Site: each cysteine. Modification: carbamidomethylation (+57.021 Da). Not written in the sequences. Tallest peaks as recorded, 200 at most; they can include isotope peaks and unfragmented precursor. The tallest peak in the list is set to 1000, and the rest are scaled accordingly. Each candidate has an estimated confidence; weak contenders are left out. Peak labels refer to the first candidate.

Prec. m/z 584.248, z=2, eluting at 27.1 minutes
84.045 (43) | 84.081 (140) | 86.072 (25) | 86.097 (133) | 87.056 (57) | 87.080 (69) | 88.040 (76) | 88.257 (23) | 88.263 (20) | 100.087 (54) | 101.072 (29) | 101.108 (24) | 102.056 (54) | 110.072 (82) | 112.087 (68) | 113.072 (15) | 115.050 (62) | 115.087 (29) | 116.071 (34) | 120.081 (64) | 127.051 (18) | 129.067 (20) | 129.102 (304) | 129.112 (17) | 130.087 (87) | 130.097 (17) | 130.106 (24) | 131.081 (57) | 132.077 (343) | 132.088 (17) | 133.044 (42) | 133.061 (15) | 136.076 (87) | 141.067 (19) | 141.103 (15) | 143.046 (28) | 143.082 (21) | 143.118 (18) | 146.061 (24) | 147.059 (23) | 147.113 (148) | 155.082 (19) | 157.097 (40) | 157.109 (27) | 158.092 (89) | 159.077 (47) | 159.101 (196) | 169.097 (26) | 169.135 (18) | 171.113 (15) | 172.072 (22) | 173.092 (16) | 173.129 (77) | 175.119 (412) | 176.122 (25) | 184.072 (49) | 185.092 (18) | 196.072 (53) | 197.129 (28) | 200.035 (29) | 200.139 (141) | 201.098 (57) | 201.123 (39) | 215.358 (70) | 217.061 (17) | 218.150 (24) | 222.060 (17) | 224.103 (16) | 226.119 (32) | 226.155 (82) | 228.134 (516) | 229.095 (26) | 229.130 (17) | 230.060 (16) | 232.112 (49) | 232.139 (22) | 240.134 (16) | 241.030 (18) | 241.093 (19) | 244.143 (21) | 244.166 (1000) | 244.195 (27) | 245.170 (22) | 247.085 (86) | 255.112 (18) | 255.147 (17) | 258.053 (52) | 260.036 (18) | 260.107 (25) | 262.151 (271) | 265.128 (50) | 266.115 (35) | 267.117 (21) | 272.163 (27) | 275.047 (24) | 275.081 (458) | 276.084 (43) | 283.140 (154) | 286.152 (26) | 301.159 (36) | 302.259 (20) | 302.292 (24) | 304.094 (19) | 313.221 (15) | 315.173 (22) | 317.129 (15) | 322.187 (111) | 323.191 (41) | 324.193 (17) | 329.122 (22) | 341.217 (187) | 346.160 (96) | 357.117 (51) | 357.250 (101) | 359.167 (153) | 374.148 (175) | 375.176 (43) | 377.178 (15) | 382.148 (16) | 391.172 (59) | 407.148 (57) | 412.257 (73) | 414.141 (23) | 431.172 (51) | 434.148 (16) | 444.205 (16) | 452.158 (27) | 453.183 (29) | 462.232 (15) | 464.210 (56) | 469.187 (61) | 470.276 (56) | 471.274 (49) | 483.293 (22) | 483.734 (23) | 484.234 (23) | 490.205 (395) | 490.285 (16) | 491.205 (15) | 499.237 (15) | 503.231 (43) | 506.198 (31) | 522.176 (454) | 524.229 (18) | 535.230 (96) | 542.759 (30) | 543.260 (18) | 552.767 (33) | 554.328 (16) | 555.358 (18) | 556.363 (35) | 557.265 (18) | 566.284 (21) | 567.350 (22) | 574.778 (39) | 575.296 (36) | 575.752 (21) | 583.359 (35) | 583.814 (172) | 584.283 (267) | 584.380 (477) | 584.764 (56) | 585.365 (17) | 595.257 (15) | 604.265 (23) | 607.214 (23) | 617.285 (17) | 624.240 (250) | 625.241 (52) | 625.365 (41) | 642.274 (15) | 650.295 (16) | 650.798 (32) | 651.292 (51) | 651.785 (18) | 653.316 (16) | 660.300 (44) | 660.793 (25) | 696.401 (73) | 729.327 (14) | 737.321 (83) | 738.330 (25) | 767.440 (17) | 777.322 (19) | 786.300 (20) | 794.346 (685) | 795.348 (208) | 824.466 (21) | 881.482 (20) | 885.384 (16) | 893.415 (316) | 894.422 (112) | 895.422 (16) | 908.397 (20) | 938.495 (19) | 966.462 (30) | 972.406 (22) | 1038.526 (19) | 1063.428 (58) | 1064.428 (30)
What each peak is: 175.119: y1; 262.151: y2; 377.178: y3; 464.210: y4; 624.240: y5; 737.321: y6; 794.346: y7; 893.415: y8; 275.081: b2; 374.148: b3; 431.172: b4; 157.109: y1-H2O; 158.092: y1-NH3; 244.143: y2-H2O; 359.167: y3-H2O; 607.214: y5-NH3; 777.322: y7-NH3; 258.053: b2-NH3; 414.141: b4-NH3; 87.056: a1; 247.085: a2; 317.129: internal-CVG; 86.097: L/I immonium; 88.040: D immonium; 112.087: R-NH3 immonium; 129.112: R immonium; 133.044: C(cam) immonium; 176.122: y1 isotope; 276.084: b2 isotope; 625.241: y5 isotope; 738.330: y6 isotope; 795.348: y7 isotope; 894.422: y8 isotope; 895.422: y8 2nd isotope
Likeliest peptide: NCVGICSDSR, 0.99
Elemental formula: C43H74N16O18S2 | Calculated monoisotopic mass: 1166.4808 Da | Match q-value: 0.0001 | Species: Ectocarpus siliculosus | Measured neutral mass: 1166.481 Da | Order not fixed by the main ion series: N1-C2

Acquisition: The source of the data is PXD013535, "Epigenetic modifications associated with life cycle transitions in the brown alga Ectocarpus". Sample source (organism): Ectocarpus siliculosus. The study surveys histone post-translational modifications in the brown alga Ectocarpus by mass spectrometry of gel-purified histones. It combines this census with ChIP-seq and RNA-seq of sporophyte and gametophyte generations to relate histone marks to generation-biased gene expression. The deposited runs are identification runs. Recorded for this sample: strain: Ec32; material: histones from isolated nuclei; extract: acid-extracted histones, SDS-PAGE gel band, protease digest. The enzyme used for digestion was trypsin. Precursors were fragmented using HCD; instrument: Q Exactive HF-X.